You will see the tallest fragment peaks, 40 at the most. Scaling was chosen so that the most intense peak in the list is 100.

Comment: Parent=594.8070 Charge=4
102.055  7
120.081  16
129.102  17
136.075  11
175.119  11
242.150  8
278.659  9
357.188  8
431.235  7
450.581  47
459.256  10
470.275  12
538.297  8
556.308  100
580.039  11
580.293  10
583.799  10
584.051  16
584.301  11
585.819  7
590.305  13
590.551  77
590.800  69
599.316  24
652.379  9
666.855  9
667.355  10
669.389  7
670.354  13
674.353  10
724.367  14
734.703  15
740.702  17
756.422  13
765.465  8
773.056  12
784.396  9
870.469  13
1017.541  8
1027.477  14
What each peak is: 590.551: precursor-17(4+), 590.800: precursor-17(4+) iso1, 450.581: y11(3+), 599.316: b5, 740.702: y19(3+), 734.703: b19(3+), 1027.477: b9, 724.367: y12-17(2+), 670.354: b6, 590.305: precursor-18(4+), 470.275: b4, 175.119: y1, 136.075: immonium Y, 674.353: y6, 667.355: y11-17(2+) iso1, 784.396: b7, 666.855: y11-17(2+), 357.188: b3, 102.055: immonium E
Suggested sequence: RAELEANQDYVRRTLEEGAR
Match probability: 0.90
Modifications: none | Monoisotopic mass: 2375.1942 Da | Precursor error: +2.0 ppm | Matched intensity: 56% | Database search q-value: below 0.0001 | Precursor neutral mass: 2375.199 Da
Looks chimeric with: IQKNPALFNSLPPSQK (3+), giving 242.150: b2, 459.256: y4, 556.308: y5, 652.379: b6, 669.389: y6, 756.422: y7, 765.465: b7, 870.469: y8, 1017.541: y9

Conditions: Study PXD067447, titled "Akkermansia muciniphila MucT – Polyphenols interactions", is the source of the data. In terms of species, the sample is from Akkermansia muciniphila ATCC BAA-835. Cleaved with trypsin. Run on Orbitrap Exploris 480, fragmented with HCD.